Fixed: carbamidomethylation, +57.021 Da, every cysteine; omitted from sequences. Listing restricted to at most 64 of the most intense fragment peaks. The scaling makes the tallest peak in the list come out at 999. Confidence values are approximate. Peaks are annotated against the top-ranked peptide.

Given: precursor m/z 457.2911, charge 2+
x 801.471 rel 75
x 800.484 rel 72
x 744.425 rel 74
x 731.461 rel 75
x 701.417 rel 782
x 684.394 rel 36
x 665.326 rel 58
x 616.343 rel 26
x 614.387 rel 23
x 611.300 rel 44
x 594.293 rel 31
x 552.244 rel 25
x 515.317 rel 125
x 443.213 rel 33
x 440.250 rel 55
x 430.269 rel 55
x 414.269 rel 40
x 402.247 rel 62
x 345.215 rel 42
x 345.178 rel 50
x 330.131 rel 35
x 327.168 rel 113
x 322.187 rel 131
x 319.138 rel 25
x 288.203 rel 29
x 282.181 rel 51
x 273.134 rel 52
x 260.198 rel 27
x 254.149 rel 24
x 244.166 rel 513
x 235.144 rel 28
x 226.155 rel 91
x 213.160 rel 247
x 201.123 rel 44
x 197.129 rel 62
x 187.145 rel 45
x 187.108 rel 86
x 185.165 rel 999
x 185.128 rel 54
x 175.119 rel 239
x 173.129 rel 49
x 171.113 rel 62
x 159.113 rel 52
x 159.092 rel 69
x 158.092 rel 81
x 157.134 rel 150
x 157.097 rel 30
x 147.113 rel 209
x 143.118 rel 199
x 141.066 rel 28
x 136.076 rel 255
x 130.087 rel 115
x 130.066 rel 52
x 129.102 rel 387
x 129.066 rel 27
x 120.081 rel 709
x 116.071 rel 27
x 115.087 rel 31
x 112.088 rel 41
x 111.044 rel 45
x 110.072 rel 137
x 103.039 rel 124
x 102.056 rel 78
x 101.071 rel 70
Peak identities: 147.113 -> y1; 244.166 -> y2; 414.269 -> y4; 515.317 -> y5; 614.387 -> y6; 701.417 -> y7; 800.484 -> y8; 213.160 -> b2; 129.102 -> y1-H2O; 130.087 -> y1-NH3; 226.155 -> y2-H2O; 684.394 -> y7-NH3; 282.181 -> b3-H2O; 185.165 -> a2; 143.118 -> GL-CO internal; 159.113 -> VS-CO internal; 171.113 -> GL internal; 173.129 -> VT-CO internal; 187.108 -> VS internal; 201.123 -> VT internal; 345.178 -> SVTG internal
Putative peptide: LVSVTGLPK
Est. probability: 99%
Modified residues: none; Chemical formula: C42H76N10O12; Calculated monoisotopic mass: 912.5644 Da; Explained intensity: 55%; Cleavages seen: 7 of 8; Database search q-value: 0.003; Protein: Serine/threonine protein phosphatase, putative (Tb06.3D8.430, Q583T9); Position in protein: 506-514

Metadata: The origin of the sample is Trypanosoma brucei. Sample details: material: cells; time: bloodstream form. Protein cleavage by trypsin. Source instrument: Q Exactive. Charge deconvolution was applied to those fragments whose charge was readable.